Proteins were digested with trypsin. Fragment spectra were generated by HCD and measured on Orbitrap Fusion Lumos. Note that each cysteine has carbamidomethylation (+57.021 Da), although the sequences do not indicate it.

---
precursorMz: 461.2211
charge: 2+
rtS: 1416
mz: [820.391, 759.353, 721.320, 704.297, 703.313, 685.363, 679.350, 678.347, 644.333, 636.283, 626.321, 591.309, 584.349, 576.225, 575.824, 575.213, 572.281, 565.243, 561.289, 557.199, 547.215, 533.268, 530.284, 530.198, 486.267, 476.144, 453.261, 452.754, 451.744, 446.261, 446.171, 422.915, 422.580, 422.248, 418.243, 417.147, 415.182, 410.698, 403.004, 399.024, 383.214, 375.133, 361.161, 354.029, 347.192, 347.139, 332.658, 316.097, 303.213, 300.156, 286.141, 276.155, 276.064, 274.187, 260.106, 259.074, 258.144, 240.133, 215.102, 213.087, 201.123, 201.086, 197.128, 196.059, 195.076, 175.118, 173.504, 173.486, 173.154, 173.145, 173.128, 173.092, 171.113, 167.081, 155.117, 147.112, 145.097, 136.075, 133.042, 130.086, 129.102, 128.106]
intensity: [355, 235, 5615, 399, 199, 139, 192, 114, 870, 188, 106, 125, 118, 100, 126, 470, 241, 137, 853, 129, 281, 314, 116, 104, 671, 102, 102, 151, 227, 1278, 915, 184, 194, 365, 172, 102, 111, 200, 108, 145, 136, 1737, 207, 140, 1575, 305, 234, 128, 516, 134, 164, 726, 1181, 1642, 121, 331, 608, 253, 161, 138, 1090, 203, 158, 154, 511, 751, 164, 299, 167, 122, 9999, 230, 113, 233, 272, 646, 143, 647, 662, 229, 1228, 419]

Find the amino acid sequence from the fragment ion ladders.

Precursor at m/z 461.2211 and 2+, hence neutral mass 920.428 Da.

y series | from C-terminus | start H2O + H+ (19.018):
y1 147.112: +128.094 = K
y2 276.155: +129.043 = E
y3 347.192: +71.037 = A
y4 446.261: +99.069 = V
y5 561.289: +115.028 = D
y6 721.320: +160.031 = C(+57.02)
y7 820.391: +99.071 = V
The gap from the last y ion to the whole peptide (MH+) is 101.04, which corresponds to T

With a proton (1.007) as the starting point, the b ladder from the N-terminus reads:
b2 201.123: +200.116 = a mass that would fit L/I + S, or T + V
b3 361.161: +160.038 = C(+57.02)

The matching peptide is TVCDVAEK; 920.427 Da is its calculated mass.

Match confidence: confident, 99%
Labelled peaks:
  147.112 y1
  276.155 y2
  347.192 y3
  446.261 y4
  561.289 y5
  721.320 y6
  820.391 y7
  410.698 y7++
  201.123 b2
  361.161 b3
  129.102 y1-H2O
  130.086 y1-NH3
  258.144 y2-H2O
  703.313 y6-H2O
  704.297 y6-NH3
  173.128 a2
  171.113 int. VA
  173.092 int. AE-CO
  201.086 int. AE
  215.102 int. DV
  260.106 int. VC
  276.064 int. CD
  286.141 int. DVA
  300.156 int. VAE
  375.133 int. VCD
  415.182 int. DVAE
  446.171 int. CDVA
  133.042 imm C(cam)